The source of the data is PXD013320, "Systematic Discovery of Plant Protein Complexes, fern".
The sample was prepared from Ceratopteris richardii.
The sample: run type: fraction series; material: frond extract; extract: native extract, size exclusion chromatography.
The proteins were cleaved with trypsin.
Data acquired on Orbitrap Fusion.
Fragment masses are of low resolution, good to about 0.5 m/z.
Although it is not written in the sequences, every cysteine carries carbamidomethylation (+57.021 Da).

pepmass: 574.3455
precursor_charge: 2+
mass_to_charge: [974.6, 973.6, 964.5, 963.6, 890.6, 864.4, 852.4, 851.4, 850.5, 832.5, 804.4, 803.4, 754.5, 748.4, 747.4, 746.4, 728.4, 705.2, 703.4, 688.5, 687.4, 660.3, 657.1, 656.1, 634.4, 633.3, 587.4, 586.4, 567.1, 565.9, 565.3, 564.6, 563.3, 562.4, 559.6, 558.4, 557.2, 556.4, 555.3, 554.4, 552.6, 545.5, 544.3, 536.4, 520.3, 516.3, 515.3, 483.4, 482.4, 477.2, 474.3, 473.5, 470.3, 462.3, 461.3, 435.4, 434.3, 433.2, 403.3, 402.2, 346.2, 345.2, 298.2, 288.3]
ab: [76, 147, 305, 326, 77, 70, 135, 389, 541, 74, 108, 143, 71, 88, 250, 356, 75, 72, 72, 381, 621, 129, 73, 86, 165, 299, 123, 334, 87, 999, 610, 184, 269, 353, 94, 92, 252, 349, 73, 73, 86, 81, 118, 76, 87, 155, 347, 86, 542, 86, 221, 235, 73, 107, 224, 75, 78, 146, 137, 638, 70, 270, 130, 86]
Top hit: LALYTALGGIR 99%
Precursor mass error: +0.3 ppm | Bonds covered: 9 of 10 | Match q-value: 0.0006
Matched peaks: 288.3 y(2), 345.2 y(3), 402.2 y(4), 515.3 y(5), 586.4 y(6), 687.4 y(7), 850.5 y(8), 963.6 y(9), 482.4 y(9)^2+, 298.2 b(3), 461.3 b(4), 562.4 b(5), 633.3 b(6), 746.4 b(7), 803.4 b(8), 973.6 b(10), 544.3 b(5)-H2O, 728.4 b(7)-H2O, 565.3 precursor-H2O^2+, 403.3 y(4) isotope, 516.3 y(5) isotope, 587.4 y(6) isotope, 634.4 b(6) isotope, 974.6 b(10) isotope